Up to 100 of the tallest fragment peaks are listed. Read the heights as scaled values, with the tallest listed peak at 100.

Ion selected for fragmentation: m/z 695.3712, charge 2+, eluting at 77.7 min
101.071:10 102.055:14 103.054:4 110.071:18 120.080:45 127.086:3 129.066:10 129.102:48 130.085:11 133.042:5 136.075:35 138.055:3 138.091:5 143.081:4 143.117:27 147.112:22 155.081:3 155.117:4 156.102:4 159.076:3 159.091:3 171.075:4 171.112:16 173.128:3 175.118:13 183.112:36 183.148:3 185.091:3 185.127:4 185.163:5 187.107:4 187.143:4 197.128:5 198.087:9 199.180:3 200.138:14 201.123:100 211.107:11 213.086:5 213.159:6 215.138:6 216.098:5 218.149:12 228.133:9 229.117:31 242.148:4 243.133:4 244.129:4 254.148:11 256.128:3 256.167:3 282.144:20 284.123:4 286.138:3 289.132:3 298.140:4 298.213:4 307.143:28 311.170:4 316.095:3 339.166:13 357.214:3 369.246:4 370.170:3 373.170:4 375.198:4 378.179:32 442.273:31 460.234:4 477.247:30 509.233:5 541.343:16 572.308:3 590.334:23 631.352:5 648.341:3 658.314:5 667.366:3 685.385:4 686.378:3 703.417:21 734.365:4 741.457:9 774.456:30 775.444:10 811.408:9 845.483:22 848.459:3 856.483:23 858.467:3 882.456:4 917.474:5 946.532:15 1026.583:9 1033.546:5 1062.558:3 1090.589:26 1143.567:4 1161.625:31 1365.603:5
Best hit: EVAGSTAALLVAC[Carbamidomethyl]K
P(correct): 0.99
Intensity explained: 58%
Backbone bonds with an ion: 11 of 13
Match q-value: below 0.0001
Protein match: TLN (MEDL_3170, A0A8S3PY79)
Organism: Mytilus edulis
Fragment ions: a2+ = 201.123, y1-H2O+ = 129.102, y3+ = 378.179, b2+ = 229.117, y12+ = 1161.625, y7+ = 774.456, y4+ = 477.247, y2+ = 307.143, internal-VA-CO = 143.117, y11+ = 1090.589, y5+ = 590.334, y1+ = 147.112, y8+ = 845.483, y6+ = 703.417, b3-H2O+ = 282.144, internal-VA = 171.112, y9+ = 946.532, a1+ = 102.055, b4-H2O+ = 339.166, y1-NH3+ = 130.085, b2-H2O+ = 211.107, internal-AG-CO = 101.071, internal-AG = 129.066, internal-AGS-H2O = 198.087, internal-VAG = 228.133, internal-LV = 213.159, internal-LV-CO = 185.163, imm C(cam) = 133.042, internal-AGS = 216.098, internal-AL = 185.127, internal-TAA = 244.129, internal-AA = 143.081, internal-AALL = 369.246, internal-ALL = 298.213, y12-H2O++ = 572.308, internal-TAAL = 357.214, internal-AAL = 256.167, y2-H2O+ = 289.132

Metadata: The sample was taken from Mytilus edulis. Conditions of this sample: material: digestive gland mitochondria; extract: phosphoprotein enrichment; treatment: hypoxia-reoxygenation (10 min anoxia, 15 min reoxygenation). Enzyme: trypsin. Note that the instrument was Q Exactive.